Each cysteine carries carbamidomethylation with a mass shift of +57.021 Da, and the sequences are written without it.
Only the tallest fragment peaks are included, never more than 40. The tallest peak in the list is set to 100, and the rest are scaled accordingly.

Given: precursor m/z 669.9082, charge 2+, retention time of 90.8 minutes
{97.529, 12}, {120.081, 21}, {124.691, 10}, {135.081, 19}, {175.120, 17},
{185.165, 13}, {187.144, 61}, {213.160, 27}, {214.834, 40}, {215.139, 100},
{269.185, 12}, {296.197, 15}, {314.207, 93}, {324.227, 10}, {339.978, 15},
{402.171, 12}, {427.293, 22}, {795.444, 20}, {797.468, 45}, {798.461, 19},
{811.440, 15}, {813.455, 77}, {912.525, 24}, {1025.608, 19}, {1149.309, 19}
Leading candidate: TLVLVP(+15.99)LLANNR
Posterior probability: 35%
Measured neutral mass: 1337.802 Da
Annotated peaks: 215.139 b2+; 314.207 b3+; 813.455 y7+; 187.144 a2+; 213.160 int LV; 912.525 y8+; 427.293 b4+; 1025.608 y9+; 175.120 y1+; 296.197 b3-H2O+; 185.165 int LV-CO

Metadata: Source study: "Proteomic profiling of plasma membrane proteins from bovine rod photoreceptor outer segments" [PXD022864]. The study's record names Bos taurus and Mus musculus. Sample details: material: retina serial section; section number: 3. The sample was digested using trypsin. Fragmentation was carried out by HCD, with Q Exactive HF as the instrument.